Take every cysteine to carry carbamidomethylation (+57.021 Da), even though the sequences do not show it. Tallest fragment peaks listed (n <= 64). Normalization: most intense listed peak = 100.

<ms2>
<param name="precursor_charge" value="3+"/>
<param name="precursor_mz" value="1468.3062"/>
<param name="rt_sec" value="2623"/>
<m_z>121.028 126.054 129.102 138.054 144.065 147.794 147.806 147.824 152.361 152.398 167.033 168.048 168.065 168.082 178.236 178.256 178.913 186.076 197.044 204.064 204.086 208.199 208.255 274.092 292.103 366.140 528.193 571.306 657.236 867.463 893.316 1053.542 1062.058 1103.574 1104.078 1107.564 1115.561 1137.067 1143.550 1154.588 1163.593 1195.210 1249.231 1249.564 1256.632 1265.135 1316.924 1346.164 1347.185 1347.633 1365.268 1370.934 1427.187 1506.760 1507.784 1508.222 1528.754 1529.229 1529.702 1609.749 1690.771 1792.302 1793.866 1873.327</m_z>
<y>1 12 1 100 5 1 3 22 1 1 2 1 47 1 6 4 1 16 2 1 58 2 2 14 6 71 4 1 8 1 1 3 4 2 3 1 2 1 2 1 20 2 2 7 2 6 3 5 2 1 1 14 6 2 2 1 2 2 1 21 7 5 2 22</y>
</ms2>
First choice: VDKDLQSLEDILHQVEN(HexNAc5Hex6NeuAc1)K with an M+1 precursor - 90%
Chemical formula: C178H293N31O96; Calculated monoisotopic mass: 4400.8998 Da; From protein: Fibrinogen gamma chain (FGG, P02679); Species: Homo sapiens; Measured neutral mass: 4401.897 Da (M+1 peak); Order taken from the database: V1-L5, Q6-D10, L12-H13, Q14-K18
Annotation:
y1-H2O	129.102
HexNAc fragment oxonium	138.054
HexNAc fragment oxonium	144.065
HexNAc-2H2O oxonium	168.065
HexNAc-H2O oxonium	186.076
HexNAc oxonium	204.086
NeuAc-H2O oxonium	274.092
NeuAc oxonium	292.103
HexHexNAc oxonium	366.140
Hex2HexNAc oxonium	528.193
b5	571.306
HexHexNAcNeuAc oxonium	657.236
y7	867.463
Y0^2	1062.058
b10	1143.550
Y1^2	1163.593
b11	1256.632
Y2^2	1265.135
Y3^2	1346.164
Y4^2	1427.187
b13	1506.760

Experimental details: The material is from Homo sapiens. Conditions of this sample: material: blood plasma, purified IgG; clinical group: prostate carcinoma; extract: HILIC N-glycopeptide enrichment. The proteins underwent trypsin digestion. The measurements used Orbitrap Fusion Lumos as the mass spectrometer and HCD for fragmentation.